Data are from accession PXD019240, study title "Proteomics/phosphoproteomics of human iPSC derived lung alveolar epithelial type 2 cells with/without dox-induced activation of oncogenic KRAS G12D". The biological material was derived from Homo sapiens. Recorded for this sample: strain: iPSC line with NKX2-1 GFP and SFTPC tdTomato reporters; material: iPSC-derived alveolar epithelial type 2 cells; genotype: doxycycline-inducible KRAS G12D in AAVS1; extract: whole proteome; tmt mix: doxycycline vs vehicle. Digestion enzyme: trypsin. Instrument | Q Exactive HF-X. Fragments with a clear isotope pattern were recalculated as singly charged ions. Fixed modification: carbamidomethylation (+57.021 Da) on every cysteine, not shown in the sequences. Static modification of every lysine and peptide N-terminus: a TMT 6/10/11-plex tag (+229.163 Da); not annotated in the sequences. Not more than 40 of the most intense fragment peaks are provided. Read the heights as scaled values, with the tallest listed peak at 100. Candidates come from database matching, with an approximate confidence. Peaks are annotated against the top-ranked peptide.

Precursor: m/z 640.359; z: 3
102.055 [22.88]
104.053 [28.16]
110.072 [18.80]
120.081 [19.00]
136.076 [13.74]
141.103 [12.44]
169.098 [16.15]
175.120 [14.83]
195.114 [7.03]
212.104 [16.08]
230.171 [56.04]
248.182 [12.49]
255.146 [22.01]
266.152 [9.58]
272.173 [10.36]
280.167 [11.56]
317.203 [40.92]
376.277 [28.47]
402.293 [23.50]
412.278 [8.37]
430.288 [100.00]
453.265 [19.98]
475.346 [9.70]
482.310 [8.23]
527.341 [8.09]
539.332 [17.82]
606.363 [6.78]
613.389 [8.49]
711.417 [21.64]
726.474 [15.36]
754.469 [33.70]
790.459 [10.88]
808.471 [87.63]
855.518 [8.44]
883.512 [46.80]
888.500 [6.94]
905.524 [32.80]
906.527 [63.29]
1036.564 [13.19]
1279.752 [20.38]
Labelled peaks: y1+ +R 175.120; y2+ +P 272.173; y4+ +PL 482.310; y5+ +G 539.332; y7+ +AT 711.417; y8+ +P 808.471; y9+ +P 905.524; y9++ 453.265; y10+ +M 1036.564; b1+ +S 317.203; b2+ +I 430.288; b3+ +P 527.341; b5+ +NL 754.469; b6+ +E 883.512; y2-NH3+ 255.146; y8-H2O+ 790.459; y9-NH3+ 888.500; b2-H2O+ 412.278; a2+ 402.293; a5+ 726.474; a6+ 855.518; PA-CO internal 141.103; PA internal 169.098; PP internal 195.114; PN internal 212.104; PPA internal 266.152; imm. E 102.055; imm. M 104.053; cleaved tag 230.171
Likeliest peptide: SIPNLEMPPATGPLPR
Estimated probability: 99%
Modified residues: only the fixed ones | Formula: C83[13C]4H144N21[15N]O24S | Matched intensity: 77% | Bonds covered: 12 of 15 | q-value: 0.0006 | Protein's organism: Homo sapiens | Observed mass: 1918.055 Da | Order taken from the database: N4-L5, A10-T11, P13-L14